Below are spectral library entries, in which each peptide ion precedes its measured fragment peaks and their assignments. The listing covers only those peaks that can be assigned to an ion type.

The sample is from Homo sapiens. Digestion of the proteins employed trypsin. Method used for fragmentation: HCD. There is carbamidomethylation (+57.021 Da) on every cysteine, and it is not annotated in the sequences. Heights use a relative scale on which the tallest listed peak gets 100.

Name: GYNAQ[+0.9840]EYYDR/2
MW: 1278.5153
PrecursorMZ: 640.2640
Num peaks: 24
102.055 3 imm E
136.076 63 imm Y
158.092 21 y(1)-NH3+
175.119 35 y(1)+
186.088 16 internal-NA
193.098 100 a(2)+
201.086 3 internal-AQ[+0.9840]
221.092 33 b(2)+
273.118 3 y(2)-NH3+
278.112 3 internal-YN
290.145 9 y(2)+
315.129 3 internal-NAQ[+0.9840]
335.134 27 b(3)+
378.175 3 a(4)+
406.171 8 b(4)+
453.209 21 y(3)+
616.273 39 y(4)+
727.308 11 y(5)-H2O+
745.314 65 y(5)+
856.346 7 y(6)-H2O+
874.357 64 y(6)+
945.394 48 y(7)+
1042.402 12 y(8)-NH3+
1059.436 39 y(8)+
Confidence: 99%